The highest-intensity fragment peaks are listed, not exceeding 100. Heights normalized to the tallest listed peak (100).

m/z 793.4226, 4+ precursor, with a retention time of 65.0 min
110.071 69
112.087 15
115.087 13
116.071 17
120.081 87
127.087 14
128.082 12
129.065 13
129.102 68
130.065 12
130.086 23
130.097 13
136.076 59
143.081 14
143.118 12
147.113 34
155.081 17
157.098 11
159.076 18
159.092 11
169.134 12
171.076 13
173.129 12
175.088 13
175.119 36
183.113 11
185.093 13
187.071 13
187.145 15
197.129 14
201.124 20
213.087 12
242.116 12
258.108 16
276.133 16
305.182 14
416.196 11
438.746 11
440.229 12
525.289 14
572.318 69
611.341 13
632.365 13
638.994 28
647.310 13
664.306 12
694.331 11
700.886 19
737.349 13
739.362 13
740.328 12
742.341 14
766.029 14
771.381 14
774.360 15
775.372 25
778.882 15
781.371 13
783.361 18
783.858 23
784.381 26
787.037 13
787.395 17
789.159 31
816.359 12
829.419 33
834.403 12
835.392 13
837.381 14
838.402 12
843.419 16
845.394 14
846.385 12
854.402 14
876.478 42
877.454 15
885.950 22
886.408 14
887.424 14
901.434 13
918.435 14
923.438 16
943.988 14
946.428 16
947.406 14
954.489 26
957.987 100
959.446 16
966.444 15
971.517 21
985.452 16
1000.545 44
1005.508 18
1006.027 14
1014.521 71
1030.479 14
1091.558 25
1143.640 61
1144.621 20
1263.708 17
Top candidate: HLDRVDSILLTHIGDDNLPGINSMLQRK
Confidence in the match: 0.90
PTMs: none | Mass error: -1.7 ppm | Explained intensity: 40% | Bonds covered: 9 of 27 | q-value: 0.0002 | Observed mass: 3169.661 Da | Residues whose order the peaks leave open: H1-L9, L10-T11, G14-N17, P19-G20, N22-R27
Peak assignments:
957.99 → b17²⁺
1014.52 → b18²⁺
572.32 → y10²⁺
110.07 → imm. H
129.10 → y1-H2O
1143.64 → y10
876.48 → y7
147.11 → y1
829.42 → y15²⁺
789.16 → precursor-NH3⁴⁺
638.99 → b17³⁺
954.49 → y17²⁺
1091.56 → b20²⁺
130.09 → y1-NH3
885.95 → y16²⁺
700.89 → b12²⁺
1005.51 → b18-H2O²⁺
1263.71 → b11
112.09 → imm. R-NH3
877.45 → y16-NH3²⁺
525.29 → b9²⁺
1006.03 → b18-NH3²⁺
632.37 → b11²⁺
438.75 → y7²⁺

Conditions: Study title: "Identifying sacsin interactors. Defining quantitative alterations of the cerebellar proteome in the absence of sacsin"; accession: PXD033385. The study covers Homo sapiens and Mus musculus. The sample was digested using trypsin. The spectra were recorded with HCD fragmentation.